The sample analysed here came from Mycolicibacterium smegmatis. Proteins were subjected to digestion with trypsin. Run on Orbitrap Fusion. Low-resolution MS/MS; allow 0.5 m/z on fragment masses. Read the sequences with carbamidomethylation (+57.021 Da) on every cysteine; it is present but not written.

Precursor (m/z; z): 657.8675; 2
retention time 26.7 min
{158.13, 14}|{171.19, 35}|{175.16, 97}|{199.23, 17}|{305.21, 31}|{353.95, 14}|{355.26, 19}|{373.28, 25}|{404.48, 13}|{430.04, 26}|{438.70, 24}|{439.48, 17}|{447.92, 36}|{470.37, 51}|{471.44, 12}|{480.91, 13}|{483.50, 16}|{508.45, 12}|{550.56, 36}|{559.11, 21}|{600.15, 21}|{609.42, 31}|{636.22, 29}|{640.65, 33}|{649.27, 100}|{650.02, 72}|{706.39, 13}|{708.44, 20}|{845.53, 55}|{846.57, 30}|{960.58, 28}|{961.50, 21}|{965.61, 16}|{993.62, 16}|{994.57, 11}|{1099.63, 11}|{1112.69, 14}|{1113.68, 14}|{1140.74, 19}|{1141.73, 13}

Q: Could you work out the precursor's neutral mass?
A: The calculation (m/z − 1.00728) × 2 returns 1313.720 Da.

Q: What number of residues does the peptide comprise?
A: It contains 11 residues.

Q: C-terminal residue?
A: Arginine, symbol R.

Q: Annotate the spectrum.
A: [(175.16, "y1 +R"), (508.45, "y4 +SVF"), (609.42, "y5 +T"), (708.44, "y6 +V"), (845.53, "y7 +H"), (960.58, "y8 +D"), (480.91, "y8^2+"), (559.11, "y9^2+ +R"), (199.23, "b2 +VV"), (355.26, "b3 +R"), (470.37, "b4 +D"), (706.39, "b6 +HV"), (353.95, "b6^2+"), (404.48, "b7^2+ +T"), (447.92, "b8^2+ +S"), (993.62, "b9 +V"), (1140.74, "b10 +F"), (158.13, "y1-NH3"), (1099.63, "y9-NH3"), (171.19, "a2"), (965.61, "a9"), (1112.69, "a10"), (305.21, "y5^2+ or y2-NH3"), (649.27, "parent-H2O^2+"), (471.44, "b4 M+1"), (846.57, "y7 M+1"), (961.50, "y8 M+1"), (994.57, "b9 M+1"), (1141.73, "b10 M+1")]

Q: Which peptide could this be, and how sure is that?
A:
1. VVRDHVTSVFR, 99%